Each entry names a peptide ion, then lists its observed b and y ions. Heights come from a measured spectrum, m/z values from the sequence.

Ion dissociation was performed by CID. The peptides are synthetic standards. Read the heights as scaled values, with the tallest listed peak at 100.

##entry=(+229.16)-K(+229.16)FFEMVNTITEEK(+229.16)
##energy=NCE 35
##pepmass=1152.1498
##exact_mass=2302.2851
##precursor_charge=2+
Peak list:
376.276; 45 y1
475.274; 2 y6^2
505.318; 56 y2
587.428; 68 b1
620.862; 11 b6^2
634.361; 34 y3
647.350; 1 y9^2
677.883; 9 b7^2
728.407; 23 b8^2
734.497; 41 b2
735.409; 100 y4
784.949; 7 b9^2
835.473; 6 b10^2
848.493; 31 y5
881.565; 37 b3
899.994; 8 b11^2
949.540; 34 y6
964.516; 14 b12^2
1010.608; 94 b4
1063.583; 87 y7
1141.648; 40 b5
1162.652; 21 y8
1240.716; 63 b6
1293.692; 91 y9
1354.759; 46 b7
1422.735; 44 y10
1455.807; 38 b8
1568.891; 64 b9
1569.803; 59 y11
1669.939; 22 b10
1716.872; 75 y12
1798.981; 43 b11
1928.024; 38 b12
$$$$

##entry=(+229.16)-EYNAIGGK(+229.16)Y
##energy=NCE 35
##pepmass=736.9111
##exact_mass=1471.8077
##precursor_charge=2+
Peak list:
359.213; 33 b1
419.255; 1 y6^2
476.277; 1 y7^2
522.276; 22 b2
539.339; 11 y2
557.808; 3 y8^2
596.361; 19 y3
636.319; 40 b3
646.374; 95 b8^2
653.382; 100 y4
707.356; 68 b4
766.466; 39 y5
820.440; 58 b5
837.503; 29 y6
877.462; 14 b6
934.483; 11 b7
951.546; 40 y7
1114.609; 42 y8
$$$$

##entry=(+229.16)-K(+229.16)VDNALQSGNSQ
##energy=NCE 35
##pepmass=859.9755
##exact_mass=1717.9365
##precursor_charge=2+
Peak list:
348.151; 1 y3
405.173; 1 y4
492.205; 8 y5
550.347; 10 b6^2
587.428; 20 b1
614.377; 59 b7^2
620.263; 8 y6
657.893; 15 b8^2
686.497; 29 b2
733.348; 5 y7
743.425; 100 b10^2
786.941; 97 b11^2
801.523; 82 b3
804.385; 5 y8
915.566; 13 b4
918.428; 13 y9
986.604; 21 b5
1033.454; 1 y10
1099.688; 43 b6
1132.523; 2 y11
1227.746; 36 b7
1314.778; 6 b8
1371.800; 4 b9
1485.843; 3 b10
1572.875; 1 b11
$$$$

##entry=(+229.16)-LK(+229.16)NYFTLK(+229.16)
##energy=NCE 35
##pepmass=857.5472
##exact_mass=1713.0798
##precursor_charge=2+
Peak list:
343.254; 7 b1
369.242; 1 y4^2
376.276; 100 y1
489.360; 32 y2
562.847; 11 b5^2
590.407; 28 y3
613.371; 22 b6^2
669.913; 15 b7^2
686.424; 46 y7^2
700.512; 38 b2
737.476; 26 y4
814.555; 75 b3
900.539; 23 y5
977.618; 24 b4
1014.582; 35 y6
1124.687; 36 b5
1225.734; 28 b6
1338.819; 42 b7
1371.840; 22 y7
$$$$

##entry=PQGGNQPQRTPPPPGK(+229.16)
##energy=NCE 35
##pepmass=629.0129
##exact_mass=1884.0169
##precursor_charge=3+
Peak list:
226.119; 9 b2
265.679; 10 y3^2
283.140; 1 b3
314.205; 39 y4^2
340.162; 2 b4
362.731; 29 y5^2
376.276; 12 y1
411.258; 100 y6^2
433.297; 24 y2
454.204; 5 b5
461.782; 5 y7^2
482.241; 12 b9^2
530.350; 51 y3
532.765; 34 b10^2
539.832; 18 y8^2
581.292; 51 b11^2
582.263; 14 b6
603.861; 8 y9^2
652.388; 48 y10^2
678.344; 10 b13^2
679.316; 4 b7
716.417; 3 y11^2
724.456; 52 y5
726.871; 4 b14^2
755.381; 1 b15^2
773.439; 6 y12^2
801.949; 8 y13^2
807.374; 4 b8
821.508; 34 y6
830.460; 91 y14^2
894.489; 12 y15^2
922.556; 3 y7
963.476; 4 b9
1064.523; 47 b10
1161.576; 3 b11
$$$$

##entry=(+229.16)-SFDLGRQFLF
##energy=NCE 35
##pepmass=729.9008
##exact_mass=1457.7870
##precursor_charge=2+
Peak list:
279.170; 1 y2
317.202; 4 b1
453.256; 8 b6^2
464.271; 5 b2
517.285; 6 b7^2
579.298; 100 b3
590.819; 19 b8^2
647.361; 37 b9^2
692.382; 9 b4
710.398; 1 y5
749.403; 5 b5
767.420; 5 y6
880.504; 94 y7
905.504; 4 b6
995.531; 5 y8
1142.599; 5 y9
1180.631; 2 b8
$$$$